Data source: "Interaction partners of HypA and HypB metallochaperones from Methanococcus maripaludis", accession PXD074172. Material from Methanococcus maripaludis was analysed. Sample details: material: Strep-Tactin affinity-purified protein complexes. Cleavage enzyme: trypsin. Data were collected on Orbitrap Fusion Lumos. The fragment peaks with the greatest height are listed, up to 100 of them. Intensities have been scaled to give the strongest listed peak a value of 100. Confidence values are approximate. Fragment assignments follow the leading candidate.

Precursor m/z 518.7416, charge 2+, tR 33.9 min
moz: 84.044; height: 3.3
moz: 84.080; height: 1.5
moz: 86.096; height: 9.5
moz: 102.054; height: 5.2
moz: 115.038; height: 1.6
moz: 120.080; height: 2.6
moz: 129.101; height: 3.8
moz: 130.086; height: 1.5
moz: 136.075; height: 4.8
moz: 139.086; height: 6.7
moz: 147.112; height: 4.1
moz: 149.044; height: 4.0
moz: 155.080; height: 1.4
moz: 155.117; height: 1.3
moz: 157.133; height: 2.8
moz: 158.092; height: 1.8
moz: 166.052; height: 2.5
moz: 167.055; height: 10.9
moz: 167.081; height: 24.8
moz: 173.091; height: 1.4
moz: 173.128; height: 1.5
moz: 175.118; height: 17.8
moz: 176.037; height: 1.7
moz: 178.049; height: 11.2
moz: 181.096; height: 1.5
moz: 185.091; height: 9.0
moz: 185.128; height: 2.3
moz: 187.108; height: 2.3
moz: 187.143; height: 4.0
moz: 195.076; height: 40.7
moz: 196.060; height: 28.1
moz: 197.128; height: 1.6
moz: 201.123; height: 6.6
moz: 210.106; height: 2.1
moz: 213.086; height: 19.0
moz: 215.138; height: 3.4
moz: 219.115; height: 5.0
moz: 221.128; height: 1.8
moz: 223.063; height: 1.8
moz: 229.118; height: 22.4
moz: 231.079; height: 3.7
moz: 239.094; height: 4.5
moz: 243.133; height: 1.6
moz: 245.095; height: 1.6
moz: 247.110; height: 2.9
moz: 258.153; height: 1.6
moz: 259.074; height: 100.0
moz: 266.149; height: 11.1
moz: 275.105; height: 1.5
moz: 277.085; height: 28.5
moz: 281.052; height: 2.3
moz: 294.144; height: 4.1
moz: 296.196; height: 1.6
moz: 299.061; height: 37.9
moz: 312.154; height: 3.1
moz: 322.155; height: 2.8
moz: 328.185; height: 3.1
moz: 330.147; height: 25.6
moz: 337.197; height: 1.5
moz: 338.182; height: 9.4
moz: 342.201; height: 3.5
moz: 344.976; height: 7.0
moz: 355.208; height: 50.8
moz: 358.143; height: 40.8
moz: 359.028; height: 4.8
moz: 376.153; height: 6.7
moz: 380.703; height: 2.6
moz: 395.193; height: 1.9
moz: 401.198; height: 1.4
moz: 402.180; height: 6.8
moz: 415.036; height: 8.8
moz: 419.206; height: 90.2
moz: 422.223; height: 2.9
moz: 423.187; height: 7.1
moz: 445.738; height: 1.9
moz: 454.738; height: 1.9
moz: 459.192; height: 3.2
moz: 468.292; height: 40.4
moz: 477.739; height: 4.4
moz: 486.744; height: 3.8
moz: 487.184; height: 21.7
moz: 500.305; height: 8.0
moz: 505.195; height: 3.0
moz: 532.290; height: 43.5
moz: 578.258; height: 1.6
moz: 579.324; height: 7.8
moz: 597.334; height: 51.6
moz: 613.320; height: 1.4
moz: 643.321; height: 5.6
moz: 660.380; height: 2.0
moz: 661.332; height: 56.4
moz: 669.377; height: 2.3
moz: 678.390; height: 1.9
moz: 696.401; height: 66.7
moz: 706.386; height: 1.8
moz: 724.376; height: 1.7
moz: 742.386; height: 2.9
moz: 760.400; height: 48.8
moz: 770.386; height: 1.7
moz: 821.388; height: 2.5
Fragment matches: immonium E-H2O = 84.044, immonium L/I = 86.096, a1 = 102.054, y1-NH3 = 158.092, y1 = 175.118, VE-CO internal = 201.123, b2-CH4SO = 213.086, EL-CO internal = 215.138, M[Oxidation]V-CO internal = 219.115, VE internal = 229.118, EL internal = 243.133, PM[Oxidation] internal = 245.095, M[Oxidation]V internal = 247.110, y2-CH4SO = 258.153, b2-H2O = 259.074, b2 = 277.085, b3-CH4SO = 312.154, y2 = 322.155, VEL internal = 342.201, y3-CH4SO = 355.208, b3-H2O = 358.143, b3 = 376.153, y6++ = 380.703, y3-H2O = 401.198, y3-NH3 = 402.180, y3 = 419.206, y4-CH4SO = 468.292, prec-CH4SO++ = 486.744, b4-H2O = 487.184, b4 = 505.195, y4 = 532.290, y5-CH4SO = 597.334, y5-H2O = 643.321, y5 = 661.332, y6-CH4SO = 696.401, y6-H2O = 742.386, y6 = 760.400
Top hit: EM[Oxidation]VELPM[Oxidation]R
Confidence: 99%
PTMs: oxidation on M2 and oxidation on M7
Theoretical neutral mass: 1035.4729 Da
Explained intensity: 68%
Bond coverage: 6 of 7